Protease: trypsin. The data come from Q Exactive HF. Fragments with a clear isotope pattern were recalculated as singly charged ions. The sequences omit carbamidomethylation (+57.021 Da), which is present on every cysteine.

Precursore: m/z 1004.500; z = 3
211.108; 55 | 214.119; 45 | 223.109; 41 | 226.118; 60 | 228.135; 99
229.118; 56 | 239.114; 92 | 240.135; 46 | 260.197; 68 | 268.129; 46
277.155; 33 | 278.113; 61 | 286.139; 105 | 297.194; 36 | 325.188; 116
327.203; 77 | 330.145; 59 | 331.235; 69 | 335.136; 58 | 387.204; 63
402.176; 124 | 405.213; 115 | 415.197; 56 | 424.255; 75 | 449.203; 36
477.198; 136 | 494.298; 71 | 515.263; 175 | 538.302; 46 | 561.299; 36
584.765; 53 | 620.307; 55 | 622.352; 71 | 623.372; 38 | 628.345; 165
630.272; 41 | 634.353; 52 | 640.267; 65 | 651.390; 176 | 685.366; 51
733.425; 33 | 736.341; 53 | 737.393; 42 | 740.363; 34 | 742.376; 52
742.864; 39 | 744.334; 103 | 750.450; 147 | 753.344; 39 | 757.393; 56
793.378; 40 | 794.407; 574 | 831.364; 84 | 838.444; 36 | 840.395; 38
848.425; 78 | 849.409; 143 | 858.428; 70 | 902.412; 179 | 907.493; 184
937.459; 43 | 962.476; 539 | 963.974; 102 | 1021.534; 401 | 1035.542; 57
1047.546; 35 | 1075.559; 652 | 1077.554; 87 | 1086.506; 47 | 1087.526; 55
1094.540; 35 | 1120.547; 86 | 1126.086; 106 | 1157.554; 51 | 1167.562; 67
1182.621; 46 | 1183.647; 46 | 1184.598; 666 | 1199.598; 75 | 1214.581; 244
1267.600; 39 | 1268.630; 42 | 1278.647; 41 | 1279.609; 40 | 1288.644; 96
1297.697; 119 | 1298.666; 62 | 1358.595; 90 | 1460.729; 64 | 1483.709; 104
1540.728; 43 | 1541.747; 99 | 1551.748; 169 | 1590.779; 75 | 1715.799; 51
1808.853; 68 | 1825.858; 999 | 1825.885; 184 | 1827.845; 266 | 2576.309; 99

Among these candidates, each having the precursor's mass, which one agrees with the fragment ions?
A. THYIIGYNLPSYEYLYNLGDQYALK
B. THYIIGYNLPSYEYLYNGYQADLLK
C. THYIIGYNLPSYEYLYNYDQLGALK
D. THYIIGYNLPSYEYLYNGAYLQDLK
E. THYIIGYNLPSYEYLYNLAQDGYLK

Choose A, THYIIGYNLPSYEYLYNLGDQYALK.

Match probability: 99%
Identified fragments: internal-NL = 228.135, b2 = 239.114, y2 = 260.197, internal-YI = 277.155, internal-YN = 278.113, internal-LGD = 286.139, internal-NLP = 325.188, y3 = 331.235, internal-GYN = 335.136, b3 = 402.176, internal-PSYE = 477.198, y4 = 494.298, b4 = 515.263, y5 = 622.352, b5 = 628.345, internal-PSYEY = 640.267, b6 = 685.366, y6 = 737.393, internal-PSYEYL = 753.344, y7 = 794.407, b7 = 848.425, y8 = 907.493, b8 = 962.476, y9 = 1021.534, b9 = 1075.559, y10-NH3 = 1167.562, y10 = 1184.598, y12 = 1460.729, b13 = 1551.748